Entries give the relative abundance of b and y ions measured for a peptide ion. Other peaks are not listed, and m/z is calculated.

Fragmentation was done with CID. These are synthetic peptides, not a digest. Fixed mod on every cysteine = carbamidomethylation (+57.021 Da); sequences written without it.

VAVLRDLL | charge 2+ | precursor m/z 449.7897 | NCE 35
132.1019 = 6 = y1
171.1128 = 39 = b2
245.1860 = 2 = y2
270.1812 = 20 = b3
327.7003 = 4 = b6++
360.2129 = 4 = y3
364.7369 = 44 = y6++
383.2653 = 12 = b4
384.2423 = 40 = b7++
400.2554 = 2 = y7++
516.3140 = 23 = y4
539.3664 = 6 = b5
629.3981 = 59 = y5
654.3933 = 9 = b6
728.4665 = 100 = y6
767.4774 = 43 = b7
799.5036 = 14 = y7

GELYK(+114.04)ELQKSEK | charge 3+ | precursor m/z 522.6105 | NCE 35
187.0713 = 6 = b2
300.1554 = 4 = b3
366.7162 = 3 = y6++
431.2375 = 3 = y7++
463.2187 = 1 = b4
491.2824 = 2 = y4
552.3064 = 17 = y8++
602.3220 = 1 = b9++
633.8381 = 39 = y9++
690.3801 = 100 = y10++
710.3594 = 2 = b11++

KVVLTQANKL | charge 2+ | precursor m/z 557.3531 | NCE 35
228.1707 = 11 = b2
260.1969 = 13 = y2
327.2391 = 25 = b3
370.7369 = 1 = b7++
374.2398 = 10 = y3
427.7584 = 4 = b8++
440.3231 = 48 = b4
443.7715 = 4 = y8++
445.2769 = 13 = y4
491.8058 = 16 = b9++
493.3057 = 2 = y9++
541.3708 = 26 = b5
573.3355 = 10 = y5
669.4294 = 17 = b6
674.3832 = 55 = y6
740.4665 = 25 = b7
787.4672 = 53 = y7
854.5094 = 37 = b8
886.5356 = 100 = y8
982.6044 = 6 = b9
985.6041 = 54 = y9

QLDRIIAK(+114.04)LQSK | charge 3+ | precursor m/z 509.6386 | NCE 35
147.1128 = 2 = y1
234.1448 = 30 = y2
242.1499 = 5 = b2
313.6847 = 13 = b5++
357.1768 = 4 = b3
359.2163 = 20 = y5++
362.2034 = 32 = y3
370.2267 = 12 = b6++
394.7349 = 51 = y6++
405.7452 = 7 = b7++
451.2769 = 17 = y7++
475.2875 = 54 = y4
513.2780 = 1 = b4
526.8142 = 7 = b8++
583.3562 = 9 = b9++
585.8695 = 14 = y9++
626.3621 = 12 = b5
643.3830 = 100 = y10++
647.3855 = 14 = b10++
690.9016 = 17 = b11++
699.9250 = 14 = y11++
717.4254 = 34 = y5
739.4461 = 7 = b6
788.4625 = 86 = y6
810.4832 = 12 = b7
901.5466 = 4 = y7

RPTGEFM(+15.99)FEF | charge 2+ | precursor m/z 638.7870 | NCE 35
254.1611 = 3 = b2
295.1288 = 2 = y2
418.1920 = 4 = b7++
442.1973 = 3 = y3
491.7262 = 13 = b8++
541.2729 = 4 = b5
556.2475 = 100 = b9++
589.2327 = 2 = y4
688.3413 = 5 = b6
736.3011 = 2 = y5
835.3767 = 17 = b7
982.4451 = 14 = b8
1023.4128 = 3 = y8
1111.4877 = 12 = b9

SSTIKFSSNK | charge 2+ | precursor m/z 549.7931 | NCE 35
175.0713 = 5 = b2
259.1526 = 3 = b5++
261.1557 = 6 = y2
276.1190 = 9 = b3
348.1878 = 9 = y3
355.6952 = 7 = y6++
389.2031 = 11 = b4
412.2372 = 9 = y7++
419.7189 = 1 = b8++
435.2198 = 32 = y4
462.7611 = 73 = y8++
476.7404 = 2 = b9++
506.2771 = 26 = y9++
517.2980 = 14 = b5
582.2882 = 100 = y5
664.3665 = 18 = b6
710.3832 = 98 = y6
751.3985 = 11 = b7
823.4672 = 44 = y7
838.4305 = 10 = b8
924.5149 = 22 = y8
952.4734 = 15 = b9

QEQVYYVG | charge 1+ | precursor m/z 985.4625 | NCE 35
386.1670 = 3 = b3
485.2354 = 5 = b4
648.2988 = 14 = b5
728.3614 = 2 = y6
811.3621 = 39 = b6
910.4305 = 100 = b7

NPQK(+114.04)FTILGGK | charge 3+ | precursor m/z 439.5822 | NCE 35
147.1128 = 3 = y1
187.6235 = 9 = y4++
204.1343 = 3 = y2
212.1030 = 6 = b2
244.1656 = 7 = y5++
261.1557 = 66 = y3
291.6534 = 12 = b4++
294.6894 = 8 = y6++
340.1616 = 10 = b3
365.1876 = 40 = b5++
368.2236 = 9 = y7++
374.2398 = 100 = y4
415.7114 = 39 = b6++
472.2534 = 44 = b7++
487.3239 = 56 = y5
489.2926 = 17 = y8++
528.7955 = 51 = b8++
553.3218 = 10 = y9++
582.2994 = 8 = b4
585.8170 = 4 = b10++
588.3715 = 55 = y6
601.8482 = 61 = y10++
729.3679 = 6 = b5
735.4399 = 9 = y7
830.4155 = 7 = b6
943.4996 = 1 = b7

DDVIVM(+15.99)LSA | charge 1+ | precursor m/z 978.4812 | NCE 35
437.2065 = 7 = y4
443.2137 = 2 = b4
536.2748 = 7 = y5
542.2820 = 3 = b5
649.3589 = 4 = y6
689.3174 = 21 = b6
748.4274 = 2 = y7
802.4015 = 85 = b7
863.4543 = 4 = y8
889.4335 = 100 = b8

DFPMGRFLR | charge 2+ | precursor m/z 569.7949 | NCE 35
175.1190 = 3 = y1
288.2030 = 1 = y2
426.1971 = 1 = b7++
435.2714 = 2 = y3
438.7473 = 8 = y7++
482.7391 = 2 = b8++
491.1959 = 3 = b4
512.2815 = 100 = y8++
548.2173 = 4 = b5
648.3940 = 3 = y5
779.4345 = 1 = y6
876.4872 = 1 = y7
964.4709 = 2 = b8

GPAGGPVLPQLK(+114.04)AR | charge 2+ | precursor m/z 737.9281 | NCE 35
246.1561 = 1 = y2
283.1401 = 2 = b4
340.1616 = 4 = b5
470.2903 = 3 = y7++
488.2939 = 4 = y3
536.2827 = 8 = b7
568.3510 = 11 = y9++
596.8617 = 4 = y10++
601.3780 = 2 = y4
625.3724 = 8 = y11++
649.3668 = 32 = b8
650.8723 = 1 = b13++
660.8909 = 2 = y12++
709.4174 = 3 = y13++
729.4366 = 4 = y5
826.4894 = 100 = y6
874.4781 = 1 = b10
939.5734 = 21 = y7
987.5622 = 2 = b11
1038.6418 = 2 = y8
1135.6946 = 16 = y9
1192.7161 = 3 = y10
1229.7001 = 3 = b12
1249.7375 = 2 = y11
1300.7372 = 2 = b13
1320.7747 = 2 = y12

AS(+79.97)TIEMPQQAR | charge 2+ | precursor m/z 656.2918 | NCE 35
246.1561 = 3 = y2
374.2146 = 3 = y3
453.1745 = 4 = b4
486.7502 = 1 = y8++
502.2732 = 1 = y4
537.2740 = 2 = y9++
582.2171 = 13 = b5
599.3260 = 100 = y5
620.7732 = 1 = y10++
713.2576 = 8 = b6
730.3665 = 46 = y6
859.4091 = 26 = y7
938.3689 = 1 = b8
972.4931 = 3 = y8
1066.4275 = 1 = b9
1137.4646 = 2 = b10